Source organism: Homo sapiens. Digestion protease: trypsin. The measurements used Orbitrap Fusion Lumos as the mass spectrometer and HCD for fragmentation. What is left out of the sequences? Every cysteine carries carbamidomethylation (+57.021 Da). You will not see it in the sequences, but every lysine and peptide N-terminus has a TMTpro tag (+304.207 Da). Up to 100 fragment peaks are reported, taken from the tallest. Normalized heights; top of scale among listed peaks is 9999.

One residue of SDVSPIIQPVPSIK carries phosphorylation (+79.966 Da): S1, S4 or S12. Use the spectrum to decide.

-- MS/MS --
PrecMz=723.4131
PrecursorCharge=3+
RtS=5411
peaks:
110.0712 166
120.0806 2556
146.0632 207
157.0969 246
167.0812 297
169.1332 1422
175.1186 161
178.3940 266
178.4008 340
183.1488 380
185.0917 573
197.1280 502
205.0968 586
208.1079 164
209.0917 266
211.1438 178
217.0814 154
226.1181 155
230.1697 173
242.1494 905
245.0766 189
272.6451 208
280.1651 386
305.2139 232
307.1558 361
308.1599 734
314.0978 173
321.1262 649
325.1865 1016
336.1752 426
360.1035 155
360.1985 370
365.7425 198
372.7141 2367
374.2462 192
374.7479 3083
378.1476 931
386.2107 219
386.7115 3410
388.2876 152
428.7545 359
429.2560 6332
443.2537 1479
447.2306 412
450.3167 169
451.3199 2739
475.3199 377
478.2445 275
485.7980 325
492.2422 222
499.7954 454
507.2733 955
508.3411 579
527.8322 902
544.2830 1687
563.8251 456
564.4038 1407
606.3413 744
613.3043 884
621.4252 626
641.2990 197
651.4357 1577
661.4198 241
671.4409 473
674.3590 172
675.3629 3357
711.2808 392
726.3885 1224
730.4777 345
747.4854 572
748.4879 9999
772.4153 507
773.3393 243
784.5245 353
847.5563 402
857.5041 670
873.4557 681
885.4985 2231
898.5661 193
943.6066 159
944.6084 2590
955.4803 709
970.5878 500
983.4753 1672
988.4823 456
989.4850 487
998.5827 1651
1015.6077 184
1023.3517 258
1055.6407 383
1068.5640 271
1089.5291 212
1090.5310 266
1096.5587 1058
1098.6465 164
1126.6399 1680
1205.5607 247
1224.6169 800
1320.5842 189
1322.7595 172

The peptide is SDVS(+79.97)PIIQPVPSIK, with the modification on S4. There is a fit between b2 at 507.2733 and b3 at 606.3413 and S4, and none between b2 at 507.2733 and b3 at 606.3413 and S1. y4++ at 374.7479, y4 at 748.4879 and y6 at 944.6084: consistent with S4, not with S12.

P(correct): 99%
Peak annotations: 451.3199 = y1 +K, 564.4038 = y2 +I, 651.4357 = y3 +S, 748.4879 = y4 +P, 374.7479 = y4++, 847.5563 = y5 +V, 944.6084 = y6 +P, 507.2733 = b2 +SD, 606.3413 = b3 +V, 773.3393 = b4 +S(+79.97), 983.4753 = b6 +PI, 1096.5587 = b7 +I, 1224.6169 = b8 +Q, 730.4777 = y4-H2O, 365.7425 = y4-H2O++, 1055.6407 = y7-NH3, 527.8322 = y7-H2O++, 675.3629 = b4-H3PO4, 772.4153 = b5-H3PO4, 885.4985 = b6-H3PO4, 998.5827 = b7-H3PO4, 1126.6399 = b8-H3PO4, 1322.7595 = b10-H3PO4, 955.4803 = a6, 1068.5640 = a7, 157.0969 = PS-CO internal, 167.0812 = PS-H2O internal, 169.1332 = PV-CO internal, 183.1488 = PI-CO internal, 185.0917 = PS internal, 197.1280 = PV internal, 211.1438 = PI internal, 226.1181 = QP internal, 242.1494 = IQ internal, 325.1865 = QPV internal, 305.2139 = cleaved tag